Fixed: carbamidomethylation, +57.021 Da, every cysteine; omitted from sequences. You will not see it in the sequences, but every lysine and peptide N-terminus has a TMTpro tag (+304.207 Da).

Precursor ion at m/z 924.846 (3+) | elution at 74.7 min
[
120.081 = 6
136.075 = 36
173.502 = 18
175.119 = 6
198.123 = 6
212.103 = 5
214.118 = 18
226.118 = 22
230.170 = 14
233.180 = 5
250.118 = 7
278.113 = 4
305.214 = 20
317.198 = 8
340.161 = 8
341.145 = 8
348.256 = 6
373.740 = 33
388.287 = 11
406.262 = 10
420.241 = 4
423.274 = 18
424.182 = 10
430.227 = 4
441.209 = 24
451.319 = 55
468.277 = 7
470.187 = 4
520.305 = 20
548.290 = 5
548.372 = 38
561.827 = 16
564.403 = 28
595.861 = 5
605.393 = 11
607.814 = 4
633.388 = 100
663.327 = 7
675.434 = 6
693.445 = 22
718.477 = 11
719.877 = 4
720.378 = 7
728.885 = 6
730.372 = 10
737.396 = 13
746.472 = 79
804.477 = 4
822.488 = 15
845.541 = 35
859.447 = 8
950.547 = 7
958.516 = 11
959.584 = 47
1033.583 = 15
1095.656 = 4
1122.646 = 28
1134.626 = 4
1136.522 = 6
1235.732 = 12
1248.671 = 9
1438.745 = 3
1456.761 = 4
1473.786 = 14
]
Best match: TNLIVNYLPQNM(+15.99)TQEELK, fairly high
Theoretical neutral mass: 2771.5025 Da
Bond coverage: 13 of 17
Measured neutral mass: 2771.516 Da
Labelled peaks: b3 = 633.388, b4 = 746.472, y1 = 451.319, b6 = 959.584, Imm-Y = 136.075, b5 = 845.541, b7 = 1122.646, y2 = 564.403, internal PQ = 226.118, y3 = 693.445, b2 = 520.305, whole tag = 305.214, internal VN = 214.118, y4 = 822.488, y6-H2O = 1033.583, y10-CH4SO = 1473.786, b8 = 1235.732, a4 = 718.477, a3 = 605.393, b1 = 406.262, y8-CH4SO = 1248.671, internal PQN = 340.161, internal NY-CO = 250.118, y5 = 950.547, y3-H2O = 675.434, internal PQ-CO = 198.123, internal NY = 278.113, y7-CH4SO = 1134.626, y4-H2O = 804.477

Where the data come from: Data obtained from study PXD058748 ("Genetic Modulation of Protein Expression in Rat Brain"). Derived from Rattus norvegicus. Experimental condition: material: whole brain. Peptides were generated by digestion with trypsin. Mass spectrometer Orbitrap Fusion, fragmentation HCD.